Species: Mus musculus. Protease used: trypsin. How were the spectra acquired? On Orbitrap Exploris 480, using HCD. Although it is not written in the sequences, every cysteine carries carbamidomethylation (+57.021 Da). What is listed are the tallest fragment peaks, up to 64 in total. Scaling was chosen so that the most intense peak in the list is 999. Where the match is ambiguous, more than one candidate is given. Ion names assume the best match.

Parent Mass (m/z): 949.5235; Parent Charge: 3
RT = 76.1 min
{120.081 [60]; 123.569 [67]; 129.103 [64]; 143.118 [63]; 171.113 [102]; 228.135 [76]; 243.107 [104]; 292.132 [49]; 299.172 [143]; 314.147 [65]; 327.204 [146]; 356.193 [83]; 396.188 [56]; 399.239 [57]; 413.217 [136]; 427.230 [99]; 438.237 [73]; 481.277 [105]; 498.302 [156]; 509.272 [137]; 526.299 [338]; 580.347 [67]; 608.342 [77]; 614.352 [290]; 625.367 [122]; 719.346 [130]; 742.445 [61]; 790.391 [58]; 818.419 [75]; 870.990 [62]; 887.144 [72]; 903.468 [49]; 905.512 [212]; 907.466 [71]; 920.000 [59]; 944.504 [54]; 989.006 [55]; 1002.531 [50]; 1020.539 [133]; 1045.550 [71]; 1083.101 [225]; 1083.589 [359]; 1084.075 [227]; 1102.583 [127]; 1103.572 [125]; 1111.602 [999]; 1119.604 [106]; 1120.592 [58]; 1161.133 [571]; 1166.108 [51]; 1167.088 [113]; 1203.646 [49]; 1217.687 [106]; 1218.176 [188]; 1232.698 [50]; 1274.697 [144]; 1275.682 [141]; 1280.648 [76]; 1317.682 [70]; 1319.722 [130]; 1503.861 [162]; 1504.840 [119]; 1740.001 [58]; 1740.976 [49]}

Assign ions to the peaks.
614.352 -> y5, 742.445 -> y6, 905.512 -> y7, 1020.539 -> y8, 1119.604 -> y9, 1232.698 -> y10, 1319.722 -> y11, 1503.861 -> y13, 1740.001 -> y15, 1083.101 -> y19²⁺, 1111.602 -> y20²⁺, 1161.133 -> y21²⁺, 1217.687 -> y22²⁺, 1274.697 -> y23²⁺, 171.113 -> b2, 299.172 -> b3, 413.217 -> b4, 526.299 -> b5, 625.367 -> b6, 129.103 -> y1-H2O, 1002.531 -> y8-H2O, 1102.583 -> y9-NH3, 396.188 -> b4-NH3, 509.272 -> b5-NH3, 608.342 -> b6-NH3, 143.118 -> a2, 498.302 -> a5, 228.135 -> internal NL, 314.147 -> internal AQN, 327.204 -> internal NLV, 356.193 -> internal QNL, 427.230 -> internal AQNL

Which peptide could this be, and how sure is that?
VAQNLVGPDNVHVALSLVDYKPELQK (99%)